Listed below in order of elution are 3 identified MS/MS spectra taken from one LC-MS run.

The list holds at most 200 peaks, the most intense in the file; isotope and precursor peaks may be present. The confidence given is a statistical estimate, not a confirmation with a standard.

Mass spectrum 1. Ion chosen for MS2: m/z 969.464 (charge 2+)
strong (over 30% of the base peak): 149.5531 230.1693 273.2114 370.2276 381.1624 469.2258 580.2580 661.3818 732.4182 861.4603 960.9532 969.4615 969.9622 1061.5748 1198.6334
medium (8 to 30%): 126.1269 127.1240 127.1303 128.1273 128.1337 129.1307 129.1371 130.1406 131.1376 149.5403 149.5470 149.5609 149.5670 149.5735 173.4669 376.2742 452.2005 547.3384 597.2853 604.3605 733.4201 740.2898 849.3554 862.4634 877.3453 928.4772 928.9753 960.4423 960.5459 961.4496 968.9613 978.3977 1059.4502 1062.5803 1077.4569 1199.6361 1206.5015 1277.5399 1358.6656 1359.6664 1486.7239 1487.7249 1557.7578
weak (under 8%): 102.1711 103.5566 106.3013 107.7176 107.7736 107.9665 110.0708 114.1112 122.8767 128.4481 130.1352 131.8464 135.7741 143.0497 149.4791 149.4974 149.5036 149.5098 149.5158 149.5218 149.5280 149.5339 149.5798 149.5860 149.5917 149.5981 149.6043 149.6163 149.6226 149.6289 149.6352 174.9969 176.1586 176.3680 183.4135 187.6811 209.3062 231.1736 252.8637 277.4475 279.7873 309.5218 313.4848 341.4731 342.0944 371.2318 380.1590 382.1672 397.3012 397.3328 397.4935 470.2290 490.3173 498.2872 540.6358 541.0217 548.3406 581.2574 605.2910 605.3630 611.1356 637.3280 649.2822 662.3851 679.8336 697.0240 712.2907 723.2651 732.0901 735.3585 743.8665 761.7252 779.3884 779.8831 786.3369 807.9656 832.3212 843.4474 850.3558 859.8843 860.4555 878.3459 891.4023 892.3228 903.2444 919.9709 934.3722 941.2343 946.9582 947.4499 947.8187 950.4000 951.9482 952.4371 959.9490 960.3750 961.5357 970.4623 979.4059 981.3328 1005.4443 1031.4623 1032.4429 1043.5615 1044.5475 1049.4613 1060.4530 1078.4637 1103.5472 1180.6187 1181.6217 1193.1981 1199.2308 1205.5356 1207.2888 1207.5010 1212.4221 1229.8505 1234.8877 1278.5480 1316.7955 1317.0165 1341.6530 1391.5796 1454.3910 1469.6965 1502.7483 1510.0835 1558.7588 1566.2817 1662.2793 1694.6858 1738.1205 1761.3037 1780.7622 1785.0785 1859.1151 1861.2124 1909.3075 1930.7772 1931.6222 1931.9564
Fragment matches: imm H (110.07); tag reporter (126.13); tag reporter (127.12); tag reporter (127.13); tag reporter (128.13); tag reporter (128.13); tag reporter (129.13); tag reporter (129.14); tag reporter (130.14); tag reporter (130.14); tag reporter (131.14); whole tag (230.17); whole tag iso1 (231.17); y1 (376.27); b1 (381.16); b1 iso1 (382.17); b2 (452.20); y2 (490.32); y3 (547.34); y3 iso1 (548.34); b3 (580.26); b3 iso1 (581.26); y4 (604.36); y4 iso1 (605.36); y5 (661.38); y5 iso1 (662.39); y11++ (679.83); a4 (712.29); b4-NH3 (723.27); y6 (732.42); y6 iso1 (733.42); y12-NH3++ (735.36); b4 (740.29); y12++ (743.87); y13++ (779.39); y13++ iso1 (779.88); y7-H2O (843.45); a5 (849.36); a5 iso1 (850.36); y7 (861.46); y7 iso1 (862.46); b5 (877.35); b5 iso1 (878.35); a6 (950.40); b6-H2O (960.38); precursor-NH3++ (960.95); precursor-NH3++ iso1 (961.45); precursor++ (969.46); precursor++ iso1 (969.96); precursor++ iso2 (970.46); b6 (978.40); b6 iso1 (979.41); y9-H2O (1043.56); y9-NH3 (1044.55); a7 (1049.46); b7-H2O (1059.45); b7-H2O iso1 (1060.45); y9 (1061.57); y9 iso1 (1062.58); b7 (1077.46); b7 iso1 (1078.46); y10-H2O (1180.62); y10-H2O iso1 (1181.62); y10 (1198.63); y10 iso1 (1199.64); b8 (1206.50); b8 iso1 (1207.50); b9 (1277.54); b9 iso1 (1278.55); y11 (1358.67); y11 iso1 (1359.67); b11 (1391.58); y12-NH3 (1469.70); y12 (1486.72); y12 iso1 (1487.72); y13 (1557.76); y13 iso1 (1558.76)
Shortlist: {"[TMT6plex]-C[Trioxidation]AQC[Carbamidomethyl]HTVEAGGGNK[TMT6plex]": "90%"}
Share of listed intensity explained: 62%

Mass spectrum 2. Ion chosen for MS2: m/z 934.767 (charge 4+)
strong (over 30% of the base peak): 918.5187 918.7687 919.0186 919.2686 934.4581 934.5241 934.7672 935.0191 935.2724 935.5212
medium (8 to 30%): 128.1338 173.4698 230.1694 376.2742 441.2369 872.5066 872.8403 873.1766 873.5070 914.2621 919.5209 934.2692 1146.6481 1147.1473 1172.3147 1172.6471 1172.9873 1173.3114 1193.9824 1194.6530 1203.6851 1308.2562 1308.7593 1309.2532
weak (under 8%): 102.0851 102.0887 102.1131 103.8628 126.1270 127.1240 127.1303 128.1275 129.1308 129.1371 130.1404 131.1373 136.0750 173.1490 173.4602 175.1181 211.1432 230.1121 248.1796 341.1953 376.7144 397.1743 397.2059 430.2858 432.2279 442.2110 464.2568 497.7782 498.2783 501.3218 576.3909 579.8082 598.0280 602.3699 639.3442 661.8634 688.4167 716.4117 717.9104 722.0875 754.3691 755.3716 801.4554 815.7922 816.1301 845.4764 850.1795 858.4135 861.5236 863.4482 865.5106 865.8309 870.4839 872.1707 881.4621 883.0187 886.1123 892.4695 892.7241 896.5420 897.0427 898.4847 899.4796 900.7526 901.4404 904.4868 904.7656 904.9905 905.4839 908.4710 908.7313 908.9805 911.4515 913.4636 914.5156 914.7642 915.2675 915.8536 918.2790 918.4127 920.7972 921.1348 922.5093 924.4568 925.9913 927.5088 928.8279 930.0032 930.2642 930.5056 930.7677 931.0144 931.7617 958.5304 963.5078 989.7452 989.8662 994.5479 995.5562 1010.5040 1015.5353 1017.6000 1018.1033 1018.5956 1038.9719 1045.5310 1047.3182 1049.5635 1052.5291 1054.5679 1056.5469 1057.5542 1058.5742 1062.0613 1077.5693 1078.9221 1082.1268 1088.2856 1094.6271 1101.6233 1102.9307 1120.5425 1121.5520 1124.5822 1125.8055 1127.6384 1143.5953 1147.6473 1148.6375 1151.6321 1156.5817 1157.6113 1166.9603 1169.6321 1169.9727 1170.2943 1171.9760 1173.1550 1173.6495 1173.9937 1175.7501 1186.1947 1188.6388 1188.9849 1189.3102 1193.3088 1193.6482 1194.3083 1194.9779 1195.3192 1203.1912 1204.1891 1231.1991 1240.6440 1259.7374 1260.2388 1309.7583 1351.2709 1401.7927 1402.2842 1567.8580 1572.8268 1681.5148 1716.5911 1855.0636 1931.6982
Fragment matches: tag reporter (126.13); tag reporter (127.12); tag reporter (127.13); tag reporter (128.13); tag reporter (128.13); tag reporter (129.13); tag reporter (129.14); tag reporter (130.14); tag reporter (131.14); whole tag (230.17); y1 (376.27); b2 (430.29); b3 (501.32); y3 (576.39); y10+++ (598.03); b4 (602.37); a5 (688.42); b5 (716.41); y9++ (717.91); b6 (863.45); b7-CH4SO (870.48); y17+++ (872.51); y17+++ iso1 (872.84); y17+++ iso2 (873.18); y17+++ iso3 (873.51); y10++ (896.54); y10++ iso1 (897.04); precursor-CH4SO++++ (918.52); precursor-CH4SO++++ iso1 (918.77); precursor-CH4SO++++ iso2 (919.02); precursor-CH4SO++++ iso3 (919.27); b8-CH4SO (927.51); precursor-NH3++++ (930.26); y12++ (1017.60); y12++ iso1 (1018.10); b9-CH4SO (1056.55); b9-CH4SO iso1 (1057.55); y8 (1077.57); y23+++ (1078.92); y13++ (1082.13); b9 (1120.54); b9 iso1 (1121.55); y14++ (1146.65); y14++ iso1 (1147.15); y14++ iso2 (1147.65); y15++ (1203.19); y15++ iso1 (1203.69); y15++ iso2 (1204.19); y16++ (1259.74); y16++ iso1 (1260.24); y17++ (1308.26); y17++ iso1 (1308.76); y17++ iso2 (1309.25); y17++ iso3 (1309.76)
Shortlist: {"[TMT6plex]-SLATNM[Oxidation]AGEPLIEEEIK[TMT6plex]K[TMT6plex]GGEEETVK[TMT6plex] as its M+1 isotope": "99%"}
Share of listed intensity explained: 41%

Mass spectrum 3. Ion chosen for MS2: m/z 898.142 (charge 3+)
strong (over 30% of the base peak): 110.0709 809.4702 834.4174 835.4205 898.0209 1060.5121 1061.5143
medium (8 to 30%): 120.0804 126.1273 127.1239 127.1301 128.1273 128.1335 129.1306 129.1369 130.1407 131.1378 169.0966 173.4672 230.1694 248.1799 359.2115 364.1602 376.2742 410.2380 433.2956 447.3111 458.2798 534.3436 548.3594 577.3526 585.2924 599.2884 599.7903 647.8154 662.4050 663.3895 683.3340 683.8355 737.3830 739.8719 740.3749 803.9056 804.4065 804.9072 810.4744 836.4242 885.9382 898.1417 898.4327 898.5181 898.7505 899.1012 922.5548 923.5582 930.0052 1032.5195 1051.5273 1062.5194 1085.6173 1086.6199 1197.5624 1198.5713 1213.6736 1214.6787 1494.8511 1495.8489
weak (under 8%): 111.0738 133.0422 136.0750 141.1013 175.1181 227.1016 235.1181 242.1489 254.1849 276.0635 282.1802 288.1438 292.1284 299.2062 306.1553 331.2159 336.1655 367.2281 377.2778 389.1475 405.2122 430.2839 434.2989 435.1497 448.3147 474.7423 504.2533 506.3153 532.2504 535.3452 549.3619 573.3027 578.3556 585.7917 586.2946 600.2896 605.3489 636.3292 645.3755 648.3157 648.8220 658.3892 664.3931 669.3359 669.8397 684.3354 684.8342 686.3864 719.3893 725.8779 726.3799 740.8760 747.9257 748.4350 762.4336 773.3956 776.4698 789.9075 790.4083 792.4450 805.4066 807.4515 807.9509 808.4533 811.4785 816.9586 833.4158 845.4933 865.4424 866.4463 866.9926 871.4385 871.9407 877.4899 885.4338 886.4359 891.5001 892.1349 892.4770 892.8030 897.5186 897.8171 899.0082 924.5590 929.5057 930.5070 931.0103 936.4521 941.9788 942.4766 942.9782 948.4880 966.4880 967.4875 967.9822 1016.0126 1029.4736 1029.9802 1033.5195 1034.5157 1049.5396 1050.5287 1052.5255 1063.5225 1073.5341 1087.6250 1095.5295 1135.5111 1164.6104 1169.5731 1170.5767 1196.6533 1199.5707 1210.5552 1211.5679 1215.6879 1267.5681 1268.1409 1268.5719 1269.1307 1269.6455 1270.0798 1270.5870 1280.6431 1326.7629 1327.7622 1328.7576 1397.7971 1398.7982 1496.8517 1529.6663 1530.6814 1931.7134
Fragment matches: imm H (110.07); imm H iso1 (111.07); imm F (120.08); tag reporter (126.13); tag reporter (127.12); tag reporter (127.13); tag reporter (128.13); tag reporter (128.13); tag reporter (129.13); tag reporter (129.14); tag reporter (130.14); tag reporter (131.14); imm Y (136.08); int PA-CO (141.10); int PA (169.10); int PE (227.10); whole tag (230.17); int HP (235.12); int IQ (242.15); int PAI (282.18); int QY (292.13); int HPA (306.16); a1 (331.22); b1 (359.21); int PEH (364.16); y1 (376.27); y1 iso1 (377.28); int IQY (405.21); int PAIQ (410.24); a2 (430.28); y2 (447.31); y2 iso1 (448.31); b2 (458.28); int PEHPA (532.25); y3 (548.36); y3 iso1 (549.36); int PAIQY (573.30); a3 (577.35); a3 iso1 (578.36); b9++ (599.29); b9++ iso1 (599.79); b9++ iso2 (600.29); b3 (605.35); y4-NH3 (645.38); b10++ (647.82); b10++ iso1 (648.32); b10++ iso2 (648.82); y4 (662.41); b11++ (683.33); b11++ iso1 (683.84); b11++ iso2 (684.34); b11++ iso3 (684.83); int PAIQYL (686.39); b5 (719.39); b12++ (739.87); b12++ iso1 (740.37); b12++ iso2 (740.88); y11++ (747.93); y5-NH3 (792.45); b13++ (803.91); b13++ iso1 (804.41); b13++ iso2 (804.91); b13++ iso3 (805.41); y12-H2O++ (807.45); y12-NH3++ (807.95); y12-NH3++ iso1 (808.45); y5 (809.47); y5 iso1 (810.47); y5 iso2 (811.48); b6 (834.42); b6 iso1 (835.42); b6 iso2 (836.42); b14++ (885.43); b14++ iso1 (885.94); b14++ iso2 (886.44); precursor-NH3+++ (892.13); precursor-NH3+++ iso1 (892.48); y6 (922.55); y6 iso1 (923.56); y6 iso2 (924.56); y14++ (929.51); y14++ iso1 (930.01); y14++ iso2 (930.51); y14++ iso3 (931.01); b15++ (941.98); b15++ iso1 (942.48); b15++ iso2 (942.98); a8 (1032.52); a8 iso1 (1033.52); a8 iso2 (1034.52); b8 (1060.51); b8 iso1 (1061.51); b8 iso2 (1062.52); b8 iso3 (1063.52); y7 (1085.62); y7 iso1 (1086.62); y7 iso2 (1087.63); a9 (1169.57); a9 iso1 (1170.58); y8-NH3 (1196.65); b9 (1197.56); b9 iso1 (1198.57); b9 iso2 (1199.57); y8 (1213.67); y8 iso1 (1214.68); y8 iso2 (1215.69); y9 (1326.76); y9 iso1 (1327.76); y9 iso2 (1328.76); y10 (1397.80); y10 iso1 (1398.80); y11 (1494.85); y11 iso1 (1495.85); y11 iso2 (1496.85)
Shortlist: {"[TMT6plex]-EVFGGDPEHPAIQYLFNTAK[TMT6plex] as its M+1 isotope": "99%"}
Share of listed intensity explained: 73%

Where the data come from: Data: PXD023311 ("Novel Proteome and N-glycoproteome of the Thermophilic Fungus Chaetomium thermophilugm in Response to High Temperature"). The sample analysed here came from Thermochaetoides thermophila. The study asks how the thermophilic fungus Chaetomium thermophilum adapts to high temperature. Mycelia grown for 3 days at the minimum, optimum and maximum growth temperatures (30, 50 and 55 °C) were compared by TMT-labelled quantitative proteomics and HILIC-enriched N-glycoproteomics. Conditions of this sample: strain: CGMCC 3.17990; material: mycelium; medium: CCM medium; time: 3 days growth; temperature: 30, 50 and 55 °C mixed in one TMT set; fraction: 7. The sample was digested using trypsin. Instrument used: Q Exactive Plus. Fragmentation used: HCD.